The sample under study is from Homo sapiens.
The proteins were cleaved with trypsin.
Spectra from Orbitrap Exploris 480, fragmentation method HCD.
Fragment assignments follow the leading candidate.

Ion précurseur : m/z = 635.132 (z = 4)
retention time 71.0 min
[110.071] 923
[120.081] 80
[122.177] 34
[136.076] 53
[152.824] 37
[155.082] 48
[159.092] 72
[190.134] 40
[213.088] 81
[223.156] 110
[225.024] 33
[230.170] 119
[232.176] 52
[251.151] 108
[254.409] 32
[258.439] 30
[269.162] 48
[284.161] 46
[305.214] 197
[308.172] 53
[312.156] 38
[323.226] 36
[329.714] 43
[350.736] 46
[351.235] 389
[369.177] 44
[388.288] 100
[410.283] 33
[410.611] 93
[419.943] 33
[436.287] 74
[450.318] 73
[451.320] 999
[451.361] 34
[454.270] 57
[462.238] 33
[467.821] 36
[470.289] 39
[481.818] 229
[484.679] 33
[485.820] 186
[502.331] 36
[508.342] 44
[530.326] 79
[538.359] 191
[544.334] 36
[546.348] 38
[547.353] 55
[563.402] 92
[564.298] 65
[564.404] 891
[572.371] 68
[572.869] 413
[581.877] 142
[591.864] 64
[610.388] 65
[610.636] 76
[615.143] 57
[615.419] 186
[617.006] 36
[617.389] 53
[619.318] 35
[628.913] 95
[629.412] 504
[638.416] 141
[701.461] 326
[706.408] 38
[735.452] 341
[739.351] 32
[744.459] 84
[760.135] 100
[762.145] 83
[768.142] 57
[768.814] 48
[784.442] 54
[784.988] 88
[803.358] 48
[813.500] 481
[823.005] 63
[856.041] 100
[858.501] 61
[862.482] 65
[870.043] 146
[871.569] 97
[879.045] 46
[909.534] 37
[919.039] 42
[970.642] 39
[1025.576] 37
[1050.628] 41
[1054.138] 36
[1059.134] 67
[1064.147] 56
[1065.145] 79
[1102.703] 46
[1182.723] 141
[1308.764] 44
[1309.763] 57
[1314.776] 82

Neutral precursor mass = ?
Take the m/z, subtract 1.00728, multiply what remains by 4, and you get 2536.499 Da.

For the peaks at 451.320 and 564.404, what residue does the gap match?
They sit 113.084 apart, and that matches leucine or isoleucine (L/I) (residue mass 113.084).

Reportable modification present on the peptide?
Yes, as follows: a TMTpro tag on the N-terminus, a TMTpro tag on K3, phosphorylation on S5 and a TMTpro tag on K14.

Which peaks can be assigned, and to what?
451.320 = y1, 564.404 = y2, 701.461 = y3, 351.235 = y3++, 871.569 = y5, 436.287 = y5++, 970.642 = y6, 485.820 = y6++, 1182.723 = y8, 591.864 = y8++, 530.326 = b2, 481.818 = b3++, 538.359 = b4++, 784.442 = b8++, 862.482 = b10++, 572.869 = b5-H3PO4++, 629.412 = b6-H3PO4++, 735.452 = b8-H3PO4++, 784.988 = b9-H3PO4++, 813.500 = b10-H3PO4++, 870.043 = b11-H3PO4++, 502.331 = a2, 610.636 = p-H3PO4++++, 213.088 = int PD, 223.156 = int LH-CO, 251.151 = int LH, 308.172 = int GLH, 312.156 = int PDV, 369.177 = int PDVG, 619.318 = int PDVGLH, 110.071 = imm H, 305.214 = whole tag

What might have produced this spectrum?
(+304.21)-PQK(+304.21)IS(+79.97)IPDVGLHLK(+304.21) [99%]

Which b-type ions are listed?
b2, b3, b4, b8 and b10.

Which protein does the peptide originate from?
Neuroblast differentiation-associated protein AHNAK (AHNAK, Q09666), residues 1448 to 1461.

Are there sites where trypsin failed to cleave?
1 skipped, after K3.

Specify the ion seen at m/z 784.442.
Peak m/z 784.442 -> b8++: the first 8 residues (PQKISIPD), charge 2+.